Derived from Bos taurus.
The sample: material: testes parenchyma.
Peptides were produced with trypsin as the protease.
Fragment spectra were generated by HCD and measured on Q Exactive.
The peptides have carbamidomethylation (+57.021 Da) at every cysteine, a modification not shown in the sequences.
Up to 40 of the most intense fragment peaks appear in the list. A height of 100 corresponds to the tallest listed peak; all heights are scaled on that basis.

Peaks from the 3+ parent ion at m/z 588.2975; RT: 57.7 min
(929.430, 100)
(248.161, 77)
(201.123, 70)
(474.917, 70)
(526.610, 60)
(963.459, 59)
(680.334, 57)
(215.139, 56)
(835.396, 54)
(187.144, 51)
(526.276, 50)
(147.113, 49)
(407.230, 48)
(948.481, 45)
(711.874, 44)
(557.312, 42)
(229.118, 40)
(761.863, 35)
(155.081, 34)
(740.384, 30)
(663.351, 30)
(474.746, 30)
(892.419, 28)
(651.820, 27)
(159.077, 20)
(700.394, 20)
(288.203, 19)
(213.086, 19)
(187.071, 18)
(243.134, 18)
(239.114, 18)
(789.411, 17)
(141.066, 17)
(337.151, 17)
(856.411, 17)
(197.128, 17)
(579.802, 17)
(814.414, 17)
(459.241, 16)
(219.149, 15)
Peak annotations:
y1 +K	147.113
y3 +PY	407.230
y10(2+)	557.312
y12(2+) +PD	663.351
y13(2+) +P	711.874
y14(2+) +G	740.384
y15(3+) +P	526.276
b2 +GE	187.071
a2	159.077
y15(3+) 13C	526.610
Top candidate: GEPGPPDANGTLHLPYK
Certainty: very likely, 90%
Next best: n/a
Calculated mass: 1761.8686 Da; Explained intensity: 27%; Bonds covered: 7 of 16; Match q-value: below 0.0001; Taxon: Bos taurus; Observed mass: 1761.871 Da